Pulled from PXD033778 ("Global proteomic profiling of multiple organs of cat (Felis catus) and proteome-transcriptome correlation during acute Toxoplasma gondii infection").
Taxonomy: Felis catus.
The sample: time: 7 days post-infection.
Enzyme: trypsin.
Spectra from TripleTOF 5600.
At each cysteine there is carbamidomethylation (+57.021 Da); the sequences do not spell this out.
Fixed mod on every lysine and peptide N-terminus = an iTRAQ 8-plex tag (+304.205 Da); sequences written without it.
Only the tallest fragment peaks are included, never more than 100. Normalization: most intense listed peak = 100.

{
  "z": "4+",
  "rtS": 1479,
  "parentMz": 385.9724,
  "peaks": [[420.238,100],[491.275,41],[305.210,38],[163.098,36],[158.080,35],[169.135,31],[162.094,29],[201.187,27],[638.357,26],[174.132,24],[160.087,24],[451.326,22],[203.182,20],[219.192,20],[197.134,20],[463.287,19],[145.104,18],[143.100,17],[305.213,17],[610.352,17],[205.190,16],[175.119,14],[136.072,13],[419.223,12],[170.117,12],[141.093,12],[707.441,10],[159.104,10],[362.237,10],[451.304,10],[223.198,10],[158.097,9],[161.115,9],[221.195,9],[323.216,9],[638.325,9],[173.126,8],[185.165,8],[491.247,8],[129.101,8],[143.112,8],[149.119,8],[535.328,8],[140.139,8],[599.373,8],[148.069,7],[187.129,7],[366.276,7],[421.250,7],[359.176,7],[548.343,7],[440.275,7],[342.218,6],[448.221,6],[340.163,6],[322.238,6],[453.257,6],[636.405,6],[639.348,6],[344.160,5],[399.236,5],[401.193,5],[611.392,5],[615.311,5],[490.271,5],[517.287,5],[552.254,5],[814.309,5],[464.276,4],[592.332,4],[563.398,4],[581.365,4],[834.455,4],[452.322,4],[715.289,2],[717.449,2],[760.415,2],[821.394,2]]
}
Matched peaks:
451.326 → y(1) +K
636.405 → y(3) +GQ
707.441 → y(4) +A
420.238 → b(1) +D
491.275 → b(2) +A
638.357 → b(3) +F
834.455 → b(5) +PV
463.287 → a(2)
610.352 → a(3)
305.213 → intact tag
Plausible peptides:
#1 DAFPVAGQK, probability 0.90
Mass error: -17.2 ppm; Cleavages seen: 6 of 8; Precursor neutral mass: 1539.860 Da